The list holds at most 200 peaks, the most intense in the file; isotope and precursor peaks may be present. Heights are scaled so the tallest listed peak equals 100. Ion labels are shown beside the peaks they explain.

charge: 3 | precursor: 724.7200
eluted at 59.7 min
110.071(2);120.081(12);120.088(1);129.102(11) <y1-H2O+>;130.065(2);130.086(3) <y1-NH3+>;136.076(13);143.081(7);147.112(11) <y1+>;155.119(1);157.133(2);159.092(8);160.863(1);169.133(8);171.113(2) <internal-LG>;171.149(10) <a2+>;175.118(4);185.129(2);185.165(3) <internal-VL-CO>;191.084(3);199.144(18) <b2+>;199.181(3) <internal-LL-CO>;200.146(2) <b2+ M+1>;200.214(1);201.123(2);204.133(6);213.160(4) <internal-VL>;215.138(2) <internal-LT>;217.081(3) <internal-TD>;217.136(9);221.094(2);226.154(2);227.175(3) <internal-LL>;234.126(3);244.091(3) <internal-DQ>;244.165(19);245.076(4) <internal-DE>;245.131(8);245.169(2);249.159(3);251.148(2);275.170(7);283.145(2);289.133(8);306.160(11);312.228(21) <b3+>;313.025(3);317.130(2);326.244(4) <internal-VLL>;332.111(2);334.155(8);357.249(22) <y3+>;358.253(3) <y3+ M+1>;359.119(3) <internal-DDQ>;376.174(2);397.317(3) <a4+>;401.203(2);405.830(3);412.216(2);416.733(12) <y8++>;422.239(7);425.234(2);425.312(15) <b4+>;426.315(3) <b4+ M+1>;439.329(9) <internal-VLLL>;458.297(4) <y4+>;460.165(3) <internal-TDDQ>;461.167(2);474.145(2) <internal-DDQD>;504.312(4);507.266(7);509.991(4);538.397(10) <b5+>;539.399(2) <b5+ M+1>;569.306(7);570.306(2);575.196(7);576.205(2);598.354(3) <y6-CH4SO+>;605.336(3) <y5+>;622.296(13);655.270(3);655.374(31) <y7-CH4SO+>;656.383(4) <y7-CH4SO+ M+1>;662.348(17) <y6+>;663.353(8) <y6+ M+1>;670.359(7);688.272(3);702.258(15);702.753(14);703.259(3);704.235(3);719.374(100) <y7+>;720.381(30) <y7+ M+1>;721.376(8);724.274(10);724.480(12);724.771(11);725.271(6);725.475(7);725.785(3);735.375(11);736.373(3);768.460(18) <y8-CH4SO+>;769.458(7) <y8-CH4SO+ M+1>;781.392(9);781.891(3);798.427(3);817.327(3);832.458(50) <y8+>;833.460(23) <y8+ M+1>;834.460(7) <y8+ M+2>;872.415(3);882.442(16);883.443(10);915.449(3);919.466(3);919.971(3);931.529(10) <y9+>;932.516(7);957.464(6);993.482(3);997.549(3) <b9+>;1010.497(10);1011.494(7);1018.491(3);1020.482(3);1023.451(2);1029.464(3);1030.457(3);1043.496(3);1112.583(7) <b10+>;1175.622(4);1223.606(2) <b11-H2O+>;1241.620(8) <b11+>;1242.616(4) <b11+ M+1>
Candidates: {"VVLLLTDDQDEVLGGM(+15.99)TPLK": "95%"}
Mods: oxidation on M16
Elemental formula: C95H162N22O33S
Matched intensity: 53%
Protein's organism: Homo sapiens
Neutral mass: 2171.138 Da

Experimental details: The sample was sourced from Homo sapiens. Fragmentation by HCD.